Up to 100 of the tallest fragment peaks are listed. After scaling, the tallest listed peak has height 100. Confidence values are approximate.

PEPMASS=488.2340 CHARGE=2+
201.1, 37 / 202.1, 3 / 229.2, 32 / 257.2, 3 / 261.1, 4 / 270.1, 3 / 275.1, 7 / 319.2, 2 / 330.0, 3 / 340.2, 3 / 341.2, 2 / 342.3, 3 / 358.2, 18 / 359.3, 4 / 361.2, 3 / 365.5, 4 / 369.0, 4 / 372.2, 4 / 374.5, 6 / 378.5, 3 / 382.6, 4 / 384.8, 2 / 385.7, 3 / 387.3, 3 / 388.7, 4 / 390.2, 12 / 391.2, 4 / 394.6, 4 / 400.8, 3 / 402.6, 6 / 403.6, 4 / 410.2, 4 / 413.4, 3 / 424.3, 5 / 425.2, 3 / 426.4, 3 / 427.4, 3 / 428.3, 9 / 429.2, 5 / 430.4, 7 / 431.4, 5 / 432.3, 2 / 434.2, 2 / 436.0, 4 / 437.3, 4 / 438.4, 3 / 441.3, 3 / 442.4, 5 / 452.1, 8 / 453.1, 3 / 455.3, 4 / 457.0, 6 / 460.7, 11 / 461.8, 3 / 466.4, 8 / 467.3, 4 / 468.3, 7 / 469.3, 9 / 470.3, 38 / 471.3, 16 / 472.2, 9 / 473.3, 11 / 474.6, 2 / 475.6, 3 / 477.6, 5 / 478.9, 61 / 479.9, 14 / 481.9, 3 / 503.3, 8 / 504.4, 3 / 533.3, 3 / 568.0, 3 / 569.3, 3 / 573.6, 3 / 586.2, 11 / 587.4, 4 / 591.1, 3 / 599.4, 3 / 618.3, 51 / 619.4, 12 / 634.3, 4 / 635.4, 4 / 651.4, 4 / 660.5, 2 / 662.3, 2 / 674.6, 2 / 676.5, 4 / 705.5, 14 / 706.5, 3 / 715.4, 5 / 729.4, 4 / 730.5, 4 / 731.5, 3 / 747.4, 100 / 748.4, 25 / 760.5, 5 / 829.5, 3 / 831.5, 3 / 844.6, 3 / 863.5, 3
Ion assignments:
y2+ 261.1
y3+ 390.2
y4+ 503.3
y5+ 618.3
y6+ 747.4
b2+ 229.2
b3+ 358.2
b4+ 473.3
b5+ 586.2
b6+ 715.4
y3-H2O+ 372.2
b3-H2O+ 340.2
a2+ 201.1
p-H2O++ 478.9
b3+ M+1 359.3
y3+ M+1 391.2
y4+ M+1 504.4
b5+ M+1 587.4
y5+ M+1 619.4
y6+ M+1 748.4
Candidates, best first:
* DLEDIENK: 0.99
Chemical formula: C40H66N10O18; Precursor error: -2.3 ppm; Share of listed intensity explained: 52%; Bond coverage: 5 of 7; Measured neutral mass: 974.453 Da; Order taken from the database: D1-L2, N7-K8

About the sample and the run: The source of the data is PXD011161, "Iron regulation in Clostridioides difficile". Taxon: Clostridioides difficile 050-P50-2011. Experimental condition: material: cells (cytoplasmic proteome); genotype: wild type; treatment: high iron; dose: 15 µM iron; time: exponential growth phase; medium: Clostridium difficile minimal medium (CDMM). Proteolysis was carried out with trypsin. MS/MS on LTQ Orbitrap Elite, fragmentation by CID. Fragment m/z values are accurate only to about 0.5.